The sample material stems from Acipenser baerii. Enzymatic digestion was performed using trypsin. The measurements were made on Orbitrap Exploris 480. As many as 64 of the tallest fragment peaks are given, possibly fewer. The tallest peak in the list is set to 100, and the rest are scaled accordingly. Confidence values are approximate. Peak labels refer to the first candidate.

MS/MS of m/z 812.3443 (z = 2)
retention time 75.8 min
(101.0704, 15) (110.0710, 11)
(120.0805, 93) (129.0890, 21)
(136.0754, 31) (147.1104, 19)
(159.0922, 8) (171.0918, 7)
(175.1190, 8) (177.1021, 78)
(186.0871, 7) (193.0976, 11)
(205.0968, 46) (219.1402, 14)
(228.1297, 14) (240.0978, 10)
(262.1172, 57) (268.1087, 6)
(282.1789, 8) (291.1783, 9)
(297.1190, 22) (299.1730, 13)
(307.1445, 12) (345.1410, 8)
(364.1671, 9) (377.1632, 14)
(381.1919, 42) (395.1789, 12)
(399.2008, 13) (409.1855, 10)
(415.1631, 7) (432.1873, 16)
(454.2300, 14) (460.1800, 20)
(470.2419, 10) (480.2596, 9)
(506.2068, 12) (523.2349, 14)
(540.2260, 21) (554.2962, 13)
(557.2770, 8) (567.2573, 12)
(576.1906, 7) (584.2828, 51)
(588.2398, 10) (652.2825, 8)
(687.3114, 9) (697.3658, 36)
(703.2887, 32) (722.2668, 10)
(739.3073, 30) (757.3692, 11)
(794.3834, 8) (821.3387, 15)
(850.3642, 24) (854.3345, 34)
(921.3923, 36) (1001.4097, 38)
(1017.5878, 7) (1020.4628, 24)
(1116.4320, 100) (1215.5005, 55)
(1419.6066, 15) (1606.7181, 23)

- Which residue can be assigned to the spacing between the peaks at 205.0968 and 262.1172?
  The observed gap, 57.0204, agrees with the residue mass of glycine (G), 57.0215.

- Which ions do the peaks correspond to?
  147.1104 y1; 395.1789 y3; 523.2349 y4; 652.2825 y5; 739.3073 y6; 854.3345 y7; 1001.4097 y8; 1116.4320 y9; 1215.5005 y10; 1419.6066 y12; 205.0968 b2; 262.1172 b3; 409.1855 b4; 506.2068 y4-NH3; 177.1021 a2; 381.1919 a4; 345.1410 int SEQ; 101.0704 immonium Q; 120.0805 immonium F

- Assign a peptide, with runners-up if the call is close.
  1) GFGFVDFDSEQVC[Methylthio]K, 99%
Likely co-fragmented peptide: QQGYQVAFYYDDK, charge 2, m/z 812.87; its peaks: 377.1632 y3; 540.2260 y4; 703.2887 y5; 850.3642 y6; 921.3923 y7; 1020.4628 y8